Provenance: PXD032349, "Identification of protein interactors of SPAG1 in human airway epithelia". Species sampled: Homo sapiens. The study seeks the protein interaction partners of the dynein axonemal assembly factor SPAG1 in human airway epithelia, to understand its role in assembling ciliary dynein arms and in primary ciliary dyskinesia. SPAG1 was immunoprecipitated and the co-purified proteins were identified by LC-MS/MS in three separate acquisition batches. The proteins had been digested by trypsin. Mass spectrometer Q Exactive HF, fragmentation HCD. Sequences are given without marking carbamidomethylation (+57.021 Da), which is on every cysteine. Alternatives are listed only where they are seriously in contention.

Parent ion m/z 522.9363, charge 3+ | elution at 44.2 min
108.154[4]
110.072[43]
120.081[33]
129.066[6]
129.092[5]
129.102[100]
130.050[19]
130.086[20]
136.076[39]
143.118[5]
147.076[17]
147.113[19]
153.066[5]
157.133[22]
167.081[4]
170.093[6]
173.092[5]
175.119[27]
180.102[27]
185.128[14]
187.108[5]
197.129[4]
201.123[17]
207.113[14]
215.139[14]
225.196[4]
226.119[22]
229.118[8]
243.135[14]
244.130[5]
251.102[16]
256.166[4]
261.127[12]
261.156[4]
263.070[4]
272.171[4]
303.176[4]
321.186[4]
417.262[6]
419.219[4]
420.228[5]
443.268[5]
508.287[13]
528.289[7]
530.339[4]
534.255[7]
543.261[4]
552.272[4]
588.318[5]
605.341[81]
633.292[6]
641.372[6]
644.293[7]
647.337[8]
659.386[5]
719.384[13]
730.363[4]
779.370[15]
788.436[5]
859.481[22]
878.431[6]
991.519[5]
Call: LM(+15.99)ATLSNTNPSFVR
How sure: very likely, 90%
Runners-up: none found
PTMs: oxidation on M2; Error: -0.1 ppm; Explained intensity: 24%; Backbone bonds with an ion: 5 of 13; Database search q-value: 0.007; Protein match: Myosin-14 (MYH14, Q7Z406); Residues: 681-694; Taxon: Homo sapiens
Matched peaks:
108.154[4] [?]
110.072[43] [?]
120.081[33] [Imm-F]
129.066[6] [?]
129.092[5] [?]
129.102[100] [?]
130.050[19] [?]
130.086[20] [?]
136.076[39] [?]
143.118[5] [?]
147.076[17] [?]
147.113[19] [?]
153.066[5] [?]
157.133[22] [?]
167.081[4] [?]
170.093[6] [?]
173.092[5] [?]
175.119[27] [y1]
180.102[27] [?]
185.128[14] [?]
187.108[5] [?]
197.129[4] [b2-64]
201.123[17] [?]
207.113[14] [?]
215.139[14] [?]
225.196[4] [?]
226.119[22] [?]
229.118[8] [?]
243.135[14] [?]
244.130[5] [?]
251.102[16] [?]
256.166[4] [?]
261.127[12] [b2]
261.156[4] [?]
263.070[4] [?]
272.171[4] [?]
303.176[4] [y5^2]
321.186[4] [?]
417.262[6] [?]
419.219[4] [?]
420.228[5] [?]
443.268[5] [?]
508.287[13] [y4]
528.289[7] [b5-18]
530.339[4] [?]
534.255[7] [?]
543.261[4] [?]
552.272[4] [?]
588.318[5] [y5-17]
605.341[81] [y5]
633.292[6] [?]
641.372[6] [?]
644.293[7] [?]
647.337[8] [?]
659.386[5] [?]
719.384[13] [y6]
730.363[4] [?]
779.370[15] [?]
788.436[5] [?]
859.481[22] [?]
878.431[6] [?]
991.519[5] [?]